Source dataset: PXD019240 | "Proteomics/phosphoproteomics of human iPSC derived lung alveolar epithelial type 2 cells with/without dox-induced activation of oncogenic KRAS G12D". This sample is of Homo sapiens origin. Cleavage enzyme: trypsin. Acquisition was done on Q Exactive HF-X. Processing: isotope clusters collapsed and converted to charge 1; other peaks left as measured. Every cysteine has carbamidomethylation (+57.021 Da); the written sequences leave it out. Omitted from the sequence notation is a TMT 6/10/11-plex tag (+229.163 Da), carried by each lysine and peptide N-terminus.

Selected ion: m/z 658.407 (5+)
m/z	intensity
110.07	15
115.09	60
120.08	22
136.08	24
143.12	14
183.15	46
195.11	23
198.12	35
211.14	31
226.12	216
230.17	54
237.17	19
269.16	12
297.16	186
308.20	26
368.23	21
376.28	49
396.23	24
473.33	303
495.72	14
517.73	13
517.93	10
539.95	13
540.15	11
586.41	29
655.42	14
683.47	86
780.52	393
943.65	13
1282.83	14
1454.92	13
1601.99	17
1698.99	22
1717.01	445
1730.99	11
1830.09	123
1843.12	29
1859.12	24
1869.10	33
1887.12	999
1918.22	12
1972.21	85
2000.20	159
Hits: {"SLKRPLEATFDLGIPQAVLPPLPK": "confident, 99%"}
Mods: only the fixed ones | Elemental formula: C146[13C]12H262N33[15N]3O38 | Matched intensity: 93% | Bonds covered: 13 of 23 | Taxon: Homo sapiens | Observed mass: 3286.999 Da
Annotation: 376.28 -> y1, 473.33 -> y2, 237.17 -> y2²⁺, 586.41 -> y3, 683.47 -> y4, 780.52 -> y5, 943.65 -> b4, 1282.83 -> b7, 1454.92 -> b9, 1601.99 -> b10, 1717.01 -> b11, 1830.09 -> b12, 1887.12 -> b13, 2000.20 -> b14, 1698.99 -> b11-H2O, 1869.10 -> b13-H2O, 1859.12 -> a13, 1972.21 -> a14, 183.15 -> int. PL-CO, 195.11 -> int. PP, 198.12 -> int. PQ-CO, 211.14 -> int. PL, 226.12 -> int. PQ, 297.16 -> int. PQA, 308.20 -> int. LPP, 396.23 -> int. GIPQ, 120.08 -> F immonium, 230.17 -> whole tag